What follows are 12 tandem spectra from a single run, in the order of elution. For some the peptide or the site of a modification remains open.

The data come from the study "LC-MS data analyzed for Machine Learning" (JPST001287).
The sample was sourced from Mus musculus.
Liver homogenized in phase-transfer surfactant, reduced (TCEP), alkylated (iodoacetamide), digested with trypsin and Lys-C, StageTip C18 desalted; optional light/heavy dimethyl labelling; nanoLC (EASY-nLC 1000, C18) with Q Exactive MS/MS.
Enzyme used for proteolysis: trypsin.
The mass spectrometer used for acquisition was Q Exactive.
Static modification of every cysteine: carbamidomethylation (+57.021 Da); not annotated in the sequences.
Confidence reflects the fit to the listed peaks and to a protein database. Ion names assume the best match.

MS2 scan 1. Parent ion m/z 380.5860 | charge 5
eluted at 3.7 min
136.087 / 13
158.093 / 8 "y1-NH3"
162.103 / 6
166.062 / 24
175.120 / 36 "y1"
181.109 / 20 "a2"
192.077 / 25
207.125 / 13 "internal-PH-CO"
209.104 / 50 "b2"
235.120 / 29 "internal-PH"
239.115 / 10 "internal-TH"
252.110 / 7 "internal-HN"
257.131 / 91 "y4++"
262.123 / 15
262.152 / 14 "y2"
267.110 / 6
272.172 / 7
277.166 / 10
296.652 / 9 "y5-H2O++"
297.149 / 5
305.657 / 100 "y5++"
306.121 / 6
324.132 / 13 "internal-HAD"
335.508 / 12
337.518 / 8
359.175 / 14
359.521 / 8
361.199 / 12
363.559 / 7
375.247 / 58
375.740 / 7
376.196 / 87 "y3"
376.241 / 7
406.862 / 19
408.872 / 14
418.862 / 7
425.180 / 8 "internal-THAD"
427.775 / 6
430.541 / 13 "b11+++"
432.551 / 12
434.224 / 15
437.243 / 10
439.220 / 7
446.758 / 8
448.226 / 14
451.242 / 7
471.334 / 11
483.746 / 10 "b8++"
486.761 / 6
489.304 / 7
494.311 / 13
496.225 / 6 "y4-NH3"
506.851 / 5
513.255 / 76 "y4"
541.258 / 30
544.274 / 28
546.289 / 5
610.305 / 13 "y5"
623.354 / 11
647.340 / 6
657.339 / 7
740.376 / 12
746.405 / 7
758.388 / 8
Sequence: AHHK[Dimethyl]FSETHADPHNSR
Est. probability: 0.35

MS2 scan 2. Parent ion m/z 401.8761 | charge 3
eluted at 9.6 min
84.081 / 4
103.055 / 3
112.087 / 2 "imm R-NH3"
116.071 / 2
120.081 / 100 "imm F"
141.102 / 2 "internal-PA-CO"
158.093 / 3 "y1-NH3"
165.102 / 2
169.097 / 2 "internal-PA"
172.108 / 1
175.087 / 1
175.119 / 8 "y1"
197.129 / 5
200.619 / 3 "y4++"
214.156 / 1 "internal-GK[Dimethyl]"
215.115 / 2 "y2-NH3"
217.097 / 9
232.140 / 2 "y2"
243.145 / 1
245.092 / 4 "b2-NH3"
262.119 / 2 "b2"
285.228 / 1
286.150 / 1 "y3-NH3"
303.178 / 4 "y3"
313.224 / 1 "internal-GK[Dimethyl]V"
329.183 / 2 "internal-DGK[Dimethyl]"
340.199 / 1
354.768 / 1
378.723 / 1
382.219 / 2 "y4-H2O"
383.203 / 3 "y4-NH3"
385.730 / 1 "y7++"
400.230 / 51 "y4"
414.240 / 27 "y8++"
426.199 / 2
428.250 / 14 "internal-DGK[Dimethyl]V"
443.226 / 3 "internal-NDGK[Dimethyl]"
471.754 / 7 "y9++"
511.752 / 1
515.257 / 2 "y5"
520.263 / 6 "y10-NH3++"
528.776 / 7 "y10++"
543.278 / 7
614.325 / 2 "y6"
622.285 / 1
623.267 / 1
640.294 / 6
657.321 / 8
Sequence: FNDGK[Dimethyl]VDPAGR
Est. probability: 0.90
PTMs: dimethylation on K5
From protein: Regucalcin (Rgn, Q64374)
Order not shown by the fragments: none

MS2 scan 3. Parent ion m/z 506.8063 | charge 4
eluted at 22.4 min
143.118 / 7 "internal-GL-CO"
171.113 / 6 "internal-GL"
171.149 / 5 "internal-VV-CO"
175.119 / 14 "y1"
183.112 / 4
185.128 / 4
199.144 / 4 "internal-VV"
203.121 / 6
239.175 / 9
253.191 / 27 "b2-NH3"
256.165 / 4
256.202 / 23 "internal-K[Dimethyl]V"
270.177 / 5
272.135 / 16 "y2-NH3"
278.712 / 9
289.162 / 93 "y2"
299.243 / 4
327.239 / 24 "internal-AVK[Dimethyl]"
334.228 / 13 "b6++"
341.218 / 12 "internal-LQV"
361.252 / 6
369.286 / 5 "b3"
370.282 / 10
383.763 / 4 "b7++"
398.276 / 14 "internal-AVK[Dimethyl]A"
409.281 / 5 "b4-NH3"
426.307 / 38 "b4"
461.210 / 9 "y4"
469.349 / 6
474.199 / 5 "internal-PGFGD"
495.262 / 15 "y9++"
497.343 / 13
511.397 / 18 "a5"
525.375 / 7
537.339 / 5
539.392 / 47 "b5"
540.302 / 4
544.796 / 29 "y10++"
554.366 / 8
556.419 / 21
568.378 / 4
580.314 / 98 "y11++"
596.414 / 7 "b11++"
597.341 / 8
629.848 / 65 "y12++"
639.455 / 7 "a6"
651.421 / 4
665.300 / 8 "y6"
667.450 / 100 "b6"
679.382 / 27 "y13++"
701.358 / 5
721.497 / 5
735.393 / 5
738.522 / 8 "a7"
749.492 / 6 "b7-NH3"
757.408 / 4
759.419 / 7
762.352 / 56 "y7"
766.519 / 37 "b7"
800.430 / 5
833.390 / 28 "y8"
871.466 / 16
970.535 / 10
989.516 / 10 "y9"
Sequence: LK[Dimethyl]VGLQVVAVK[Dimethyl]APGFGDNR
Est. probability: 0.85
PTMs: dimethylation on K2 and dimethylation on K11
From protein: 60 kDa heat shock protein, mitochondrial (Hspd1, P63038)
Order not shown by the fragments: L1-V3, G14-F15, G16-D17

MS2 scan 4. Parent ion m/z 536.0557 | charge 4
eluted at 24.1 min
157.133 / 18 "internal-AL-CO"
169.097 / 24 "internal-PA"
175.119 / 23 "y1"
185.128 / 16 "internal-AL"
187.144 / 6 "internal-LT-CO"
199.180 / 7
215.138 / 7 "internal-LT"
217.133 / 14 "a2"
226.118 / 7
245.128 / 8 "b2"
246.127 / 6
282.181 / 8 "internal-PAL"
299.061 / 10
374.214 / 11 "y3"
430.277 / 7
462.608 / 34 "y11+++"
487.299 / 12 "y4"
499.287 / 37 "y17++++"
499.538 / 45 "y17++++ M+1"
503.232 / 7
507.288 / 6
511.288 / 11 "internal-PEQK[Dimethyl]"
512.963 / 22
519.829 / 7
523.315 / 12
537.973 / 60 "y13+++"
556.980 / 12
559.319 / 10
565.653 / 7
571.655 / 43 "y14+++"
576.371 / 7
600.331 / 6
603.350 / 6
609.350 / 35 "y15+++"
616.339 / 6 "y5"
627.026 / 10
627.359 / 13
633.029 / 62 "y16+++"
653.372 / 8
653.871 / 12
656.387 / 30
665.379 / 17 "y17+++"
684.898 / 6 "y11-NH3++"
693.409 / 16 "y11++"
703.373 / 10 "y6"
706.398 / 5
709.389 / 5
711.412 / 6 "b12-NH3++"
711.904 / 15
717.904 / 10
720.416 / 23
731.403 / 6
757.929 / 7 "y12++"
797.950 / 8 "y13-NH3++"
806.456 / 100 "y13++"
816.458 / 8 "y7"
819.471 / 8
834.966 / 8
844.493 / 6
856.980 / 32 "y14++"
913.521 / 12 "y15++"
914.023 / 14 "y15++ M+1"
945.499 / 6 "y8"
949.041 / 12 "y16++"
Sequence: FPALTPEQK[Dimethyl]K[Dimethyl]ELSEIAQR
Est. probability: 0.85
PTMs: dimethylation on K9 and dimethylation on K10
From protein: Fructose-bisphosphate aldolase B (Aldob, Q91Y97)
Order not shown by the fragments: Q8-K10, A16-Q17

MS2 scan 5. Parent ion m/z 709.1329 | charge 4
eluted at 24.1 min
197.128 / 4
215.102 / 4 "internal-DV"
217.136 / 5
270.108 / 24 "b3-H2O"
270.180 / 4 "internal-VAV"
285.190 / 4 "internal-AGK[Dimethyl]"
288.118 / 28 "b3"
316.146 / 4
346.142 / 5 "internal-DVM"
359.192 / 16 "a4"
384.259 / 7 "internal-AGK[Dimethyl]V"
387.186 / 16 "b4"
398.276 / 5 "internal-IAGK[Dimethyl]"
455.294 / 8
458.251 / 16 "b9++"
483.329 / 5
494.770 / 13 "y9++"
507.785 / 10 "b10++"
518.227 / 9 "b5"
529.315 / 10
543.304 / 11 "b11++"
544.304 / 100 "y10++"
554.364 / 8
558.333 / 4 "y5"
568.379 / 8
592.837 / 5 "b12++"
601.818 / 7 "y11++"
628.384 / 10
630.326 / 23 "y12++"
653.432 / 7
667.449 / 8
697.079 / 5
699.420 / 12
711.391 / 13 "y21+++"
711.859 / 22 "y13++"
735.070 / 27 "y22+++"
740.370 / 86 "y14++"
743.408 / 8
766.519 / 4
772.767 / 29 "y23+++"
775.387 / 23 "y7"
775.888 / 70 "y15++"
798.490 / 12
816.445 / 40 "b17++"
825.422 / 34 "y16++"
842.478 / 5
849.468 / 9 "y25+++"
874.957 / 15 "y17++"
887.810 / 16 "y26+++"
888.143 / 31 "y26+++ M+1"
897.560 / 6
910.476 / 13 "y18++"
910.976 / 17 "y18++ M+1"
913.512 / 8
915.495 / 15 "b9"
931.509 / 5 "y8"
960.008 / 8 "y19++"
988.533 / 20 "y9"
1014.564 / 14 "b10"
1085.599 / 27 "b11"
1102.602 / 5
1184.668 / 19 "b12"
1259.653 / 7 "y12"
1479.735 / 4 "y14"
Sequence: ATDVMIAGK[Dimethyl]VAVVAGYGDVGK[Dimethyl]GCAQALR
Est. probability: 0.85
PTMs: dimethylation on K9 and dimethylation on K21
Order not shown by the fragments: A1-T2, G8-K9, G22-C23, A24-R28

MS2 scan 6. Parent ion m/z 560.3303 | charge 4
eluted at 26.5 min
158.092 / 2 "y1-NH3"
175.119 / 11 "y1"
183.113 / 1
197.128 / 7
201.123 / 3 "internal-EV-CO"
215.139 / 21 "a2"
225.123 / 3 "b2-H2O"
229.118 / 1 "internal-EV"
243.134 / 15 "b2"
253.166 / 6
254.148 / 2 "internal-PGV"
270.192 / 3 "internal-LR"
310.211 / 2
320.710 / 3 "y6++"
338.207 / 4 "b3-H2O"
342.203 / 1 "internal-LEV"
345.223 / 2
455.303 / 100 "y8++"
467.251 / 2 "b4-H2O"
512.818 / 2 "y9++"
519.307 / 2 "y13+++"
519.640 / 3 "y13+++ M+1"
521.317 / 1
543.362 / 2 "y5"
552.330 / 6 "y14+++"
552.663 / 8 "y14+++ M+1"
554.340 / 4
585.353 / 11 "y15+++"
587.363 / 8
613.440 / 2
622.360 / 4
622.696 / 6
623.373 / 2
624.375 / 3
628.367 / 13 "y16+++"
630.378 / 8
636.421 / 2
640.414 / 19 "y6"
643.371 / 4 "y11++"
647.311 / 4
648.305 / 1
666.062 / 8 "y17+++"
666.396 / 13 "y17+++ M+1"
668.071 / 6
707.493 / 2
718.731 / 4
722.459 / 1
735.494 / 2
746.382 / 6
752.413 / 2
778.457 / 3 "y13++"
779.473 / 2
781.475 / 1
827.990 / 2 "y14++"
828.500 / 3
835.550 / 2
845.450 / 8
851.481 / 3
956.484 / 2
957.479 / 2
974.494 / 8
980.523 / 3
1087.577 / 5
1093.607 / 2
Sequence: ELLEVVNK[Dimethyl]NFDLRPGVIVR
Est. probability: 0.85
PTMs: dimethylation on K8
From protein: S-adenosylmethionine synthase isoform type-1 (Mat1a, Q91X83)
Order not shown by the fragments: E1-L2, N7-K8, N9-F10, L12-R13, G15-V18

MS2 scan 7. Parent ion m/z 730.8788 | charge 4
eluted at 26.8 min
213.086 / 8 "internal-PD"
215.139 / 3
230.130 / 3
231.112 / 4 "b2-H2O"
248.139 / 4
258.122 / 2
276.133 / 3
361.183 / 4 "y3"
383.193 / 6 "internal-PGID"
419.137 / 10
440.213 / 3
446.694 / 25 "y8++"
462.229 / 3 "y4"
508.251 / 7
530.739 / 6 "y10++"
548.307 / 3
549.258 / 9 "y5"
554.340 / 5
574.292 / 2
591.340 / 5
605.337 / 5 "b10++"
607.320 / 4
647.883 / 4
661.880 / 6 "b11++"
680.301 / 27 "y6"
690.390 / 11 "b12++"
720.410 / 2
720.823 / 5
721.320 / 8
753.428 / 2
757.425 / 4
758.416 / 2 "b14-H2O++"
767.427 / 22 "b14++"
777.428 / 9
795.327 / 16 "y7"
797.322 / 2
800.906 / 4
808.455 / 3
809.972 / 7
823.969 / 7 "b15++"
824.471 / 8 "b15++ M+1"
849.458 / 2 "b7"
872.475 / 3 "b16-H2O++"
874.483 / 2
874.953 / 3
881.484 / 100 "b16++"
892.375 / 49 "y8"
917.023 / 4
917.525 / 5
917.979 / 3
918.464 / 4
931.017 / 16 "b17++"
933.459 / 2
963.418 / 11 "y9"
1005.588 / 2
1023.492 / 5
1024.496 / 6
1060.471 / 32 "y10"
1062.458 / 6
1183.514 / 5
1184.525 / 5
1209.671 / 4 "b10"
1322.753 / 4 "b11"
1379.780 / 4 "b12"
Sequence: FTMELAK[Dimethyl]K[Dimethyl]GFIGPGIDVPAPDMSTGER
Est. probability: 0.80

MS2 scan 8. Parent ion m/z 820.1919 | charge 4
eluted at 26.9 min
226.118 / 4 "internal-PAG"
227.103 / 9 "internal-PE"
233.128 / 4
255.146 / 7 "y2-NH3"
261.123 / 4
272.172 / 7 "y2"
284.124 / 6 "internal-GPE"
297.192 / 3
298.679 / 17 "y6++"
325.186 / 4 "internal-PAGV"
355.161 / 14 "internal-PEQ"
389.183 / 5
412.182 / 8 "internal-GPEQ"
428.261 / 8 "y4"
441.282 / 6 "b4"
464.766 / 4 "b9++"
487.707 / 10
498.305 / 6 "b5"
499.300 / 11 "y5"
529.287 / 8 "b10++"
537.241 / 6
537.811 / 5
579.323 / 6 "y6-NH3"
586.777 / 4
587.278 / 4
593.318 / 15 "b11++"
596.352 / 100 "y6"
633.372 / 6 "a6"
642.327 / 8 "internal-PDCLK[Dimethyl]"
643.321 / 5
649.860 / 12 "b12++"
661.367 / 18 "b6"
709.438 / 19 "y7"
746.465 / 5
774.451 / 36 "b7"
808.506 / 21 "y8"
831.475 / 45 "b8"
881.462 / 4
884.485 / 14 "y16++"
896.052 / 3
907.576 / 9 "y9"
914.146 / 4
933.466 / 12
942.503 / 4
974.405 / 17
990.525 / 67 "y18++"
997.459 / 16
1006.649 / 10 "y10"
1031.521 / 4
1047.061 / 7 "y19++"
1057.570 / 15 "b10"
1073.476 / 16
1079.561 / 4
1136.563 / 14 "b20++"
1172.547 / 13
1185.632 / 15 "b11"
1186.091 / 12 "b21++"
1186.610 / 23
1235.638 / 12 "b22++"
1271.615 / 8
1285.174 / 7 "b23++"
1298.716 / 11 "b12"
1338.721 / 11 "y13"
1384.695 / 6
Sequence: ANVK[Dimethyl]GYLGPEQLPDCLK[Dimethyl]GCDVVVIPAGVPR
Est. probability: 0.85
PTMs: dimethylation on K4 and dimethylation on K17
From protein: Malate dehydrogenase, mitochondrial (Mdh2, P08249)
Order not shown by the fragments: A1-K4, P13-D14, C15-K17, G18-D20, G27-V28, P29-R30

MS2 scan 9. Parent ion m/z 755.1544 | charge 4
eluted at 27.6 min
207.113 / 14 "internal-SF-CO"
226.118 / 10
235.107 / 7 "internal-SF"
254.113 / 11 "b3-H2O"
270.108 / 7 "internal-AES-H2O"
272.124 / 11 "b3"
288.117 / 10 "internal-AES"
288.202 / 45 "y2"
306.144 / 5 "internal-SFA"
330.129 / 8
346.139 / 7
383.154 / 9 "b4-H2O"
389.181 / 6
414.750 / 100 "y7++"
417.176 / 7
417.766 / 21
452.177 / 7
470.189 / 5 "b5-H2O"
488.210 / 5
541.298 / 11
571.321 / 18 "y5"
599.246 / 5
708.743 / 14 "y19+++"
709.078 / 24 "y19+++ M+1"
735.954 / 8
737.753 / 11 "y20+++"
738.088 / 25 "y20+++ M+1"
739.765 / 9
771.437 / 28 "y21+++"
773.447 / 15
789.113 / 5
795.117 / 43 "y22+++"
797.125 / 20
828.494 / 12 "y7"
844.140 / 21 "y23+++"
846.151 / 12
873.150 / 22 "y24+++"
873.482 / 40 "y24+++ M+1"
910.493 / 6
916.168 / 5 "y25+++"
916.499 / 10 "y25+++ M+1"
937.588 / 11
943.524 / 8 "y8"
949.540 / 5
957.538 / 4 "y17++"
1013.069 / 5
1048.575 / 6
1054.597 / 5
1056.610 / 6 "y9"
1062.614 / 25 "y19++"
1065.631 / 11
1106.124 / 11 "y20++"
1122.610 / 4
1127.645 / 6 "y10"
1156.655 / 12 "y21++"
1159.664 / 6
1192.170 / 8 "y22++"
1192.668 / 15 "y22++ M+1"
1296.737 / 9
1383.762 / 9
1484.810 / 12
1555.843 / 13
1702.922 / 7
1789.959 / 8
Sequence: EAAESFATSPLSYRPVAIALDTK[Dimethyl]GPEIR
Est. probability: 0.90
PTMs: dimethylation on K23
From protein: Pyruvate kinase PKLR (Pklr, P53657)
Order not shown by the fragments: E1-A3, P10-L11, S12-I18, T22-K23, G24-E26, I27-R28

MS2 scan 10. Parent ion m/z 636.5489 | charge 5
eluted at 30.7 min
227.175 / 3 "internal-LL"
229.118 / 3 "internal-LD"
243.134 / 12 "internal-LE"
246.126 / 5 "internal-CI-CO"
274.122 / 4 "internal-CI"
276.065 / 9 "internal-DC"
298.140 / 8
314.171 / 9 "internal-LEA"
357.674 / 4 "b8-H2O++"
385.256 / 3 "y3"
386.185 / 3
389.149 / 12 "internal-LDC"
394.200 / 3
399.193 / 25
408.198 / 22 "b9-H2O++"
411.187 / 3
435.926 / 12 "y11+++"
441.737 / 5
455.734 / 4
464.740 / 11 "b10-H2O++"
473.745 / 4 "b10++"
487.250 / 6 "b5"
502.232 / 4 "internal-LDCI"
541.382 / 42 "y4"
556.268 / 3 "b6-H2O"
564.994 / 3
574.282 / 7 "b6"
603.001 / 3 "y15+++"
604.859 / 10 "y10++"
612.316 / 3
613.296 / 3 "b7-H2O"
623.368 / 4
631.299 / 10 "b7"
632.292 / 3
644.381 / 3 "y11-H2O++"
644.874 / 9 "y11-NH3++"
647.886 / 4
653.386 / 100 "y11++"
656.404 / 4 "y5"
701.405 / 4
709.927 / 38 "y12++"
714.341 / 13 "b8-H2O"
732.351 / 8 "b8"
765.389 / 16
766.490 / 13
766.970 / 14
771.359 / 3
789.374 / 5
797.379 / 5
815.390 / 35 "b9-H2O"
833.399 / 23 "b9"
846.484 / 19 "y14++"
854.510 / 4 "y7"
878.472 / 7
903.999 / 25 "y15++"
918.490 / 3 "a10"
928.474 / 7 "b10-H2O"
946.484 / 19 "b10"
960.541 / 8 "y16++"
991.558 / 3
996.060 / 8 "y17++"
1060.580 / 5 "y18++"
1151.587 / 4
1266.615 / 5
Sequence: K[Dimethyl]DGSASGTTLLEALDCILPPTRPTDK[Dimethyl]PLR
Est. probability: 0.80

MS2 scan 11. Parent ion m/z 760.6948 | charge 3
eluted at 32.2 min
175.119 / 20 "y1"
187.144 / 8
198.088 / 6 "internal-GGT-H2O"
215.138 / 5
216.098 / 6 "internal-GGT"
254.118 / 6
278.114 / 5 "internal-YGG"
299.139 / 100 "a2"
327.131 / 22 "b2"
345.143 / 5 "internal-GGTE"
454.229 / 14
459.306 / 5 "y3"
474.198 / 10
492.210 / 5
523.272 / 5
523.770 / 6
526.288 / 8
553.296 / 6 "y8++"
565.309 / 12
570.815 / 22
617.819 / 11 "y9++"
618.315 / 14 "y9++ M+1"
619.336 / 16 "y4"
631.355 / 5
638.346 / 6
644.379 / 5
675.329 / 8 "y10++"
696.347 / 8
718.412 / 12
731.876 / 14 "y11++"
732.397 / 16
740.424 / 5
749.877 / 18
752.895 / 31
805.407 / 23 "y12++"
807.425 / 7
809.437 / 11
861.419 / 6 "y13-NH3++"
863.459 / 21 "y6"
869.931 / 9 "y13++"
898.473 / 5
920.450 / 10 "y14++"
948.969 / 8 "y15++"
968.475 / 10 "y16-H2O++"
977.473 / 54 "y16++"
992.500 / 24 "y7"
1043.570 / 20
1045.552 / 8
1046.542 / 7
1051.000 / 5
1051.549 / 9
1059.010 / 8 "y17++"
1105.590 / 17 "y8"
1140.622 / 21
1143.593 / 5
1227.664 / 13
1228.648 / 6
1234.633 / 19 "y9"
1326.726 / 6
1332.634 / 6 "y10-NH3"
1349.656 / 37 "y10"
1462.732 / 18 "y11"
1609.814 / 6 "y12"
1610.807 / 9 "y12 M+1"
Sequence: YYGGTEFIDELEMLCQK[Dimethyl]R
Est. probability: 0.90
PTMs: dimethylation on K17
From protein: Serine hydroxymethyltransferase, cytosolic (Shmt1, P50431)
Order not shown by the fragments: M13-L14, Q16-K17

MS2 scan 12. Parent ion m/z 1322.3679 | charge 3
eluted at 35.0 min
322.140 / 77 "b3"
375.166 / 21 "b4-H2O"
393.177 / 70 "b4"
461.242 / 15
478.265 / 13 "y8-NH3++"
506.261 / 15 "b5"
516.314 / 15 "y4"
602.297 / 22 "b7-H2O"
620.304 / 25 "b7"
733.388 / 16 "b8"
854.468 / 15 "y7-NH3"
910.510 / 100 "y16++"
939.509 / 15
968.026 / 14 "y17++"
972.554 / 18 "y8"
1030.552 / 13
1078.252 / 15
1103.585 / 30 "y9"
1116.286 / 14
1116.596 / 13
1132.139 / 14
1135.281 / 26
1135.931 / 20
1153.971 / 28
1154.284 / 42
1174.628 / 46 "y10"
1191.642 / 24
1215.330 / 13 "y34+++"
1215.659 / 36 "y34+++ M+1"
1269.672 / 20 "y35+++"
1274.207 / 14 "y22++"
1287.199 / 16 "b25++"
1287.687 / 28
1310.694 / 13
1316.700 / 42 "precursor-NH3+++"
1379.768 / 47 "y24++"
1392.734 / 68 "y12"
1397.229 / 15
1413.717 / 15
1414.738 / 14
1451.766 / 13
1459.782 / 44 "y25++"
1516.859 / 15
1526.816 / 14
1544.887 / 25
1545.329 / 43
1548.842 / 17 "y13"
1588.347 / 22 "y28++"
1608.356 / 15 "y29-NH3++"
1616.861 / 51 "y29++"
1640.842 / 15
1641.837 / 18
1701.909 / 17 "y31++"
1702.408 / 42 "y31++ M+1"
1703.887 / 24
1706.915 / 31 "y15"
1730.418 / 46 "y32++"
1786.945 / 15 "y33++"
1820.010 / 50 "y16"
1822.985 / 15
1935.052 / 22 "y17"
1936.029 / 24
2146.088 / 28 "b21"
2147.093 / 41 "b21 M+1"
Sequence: SAYALGGLGSGICPNK[Dimethyl]ETLIDLGTK[Dimethyl]AFAMTNQILVER
Est. probability: 0.80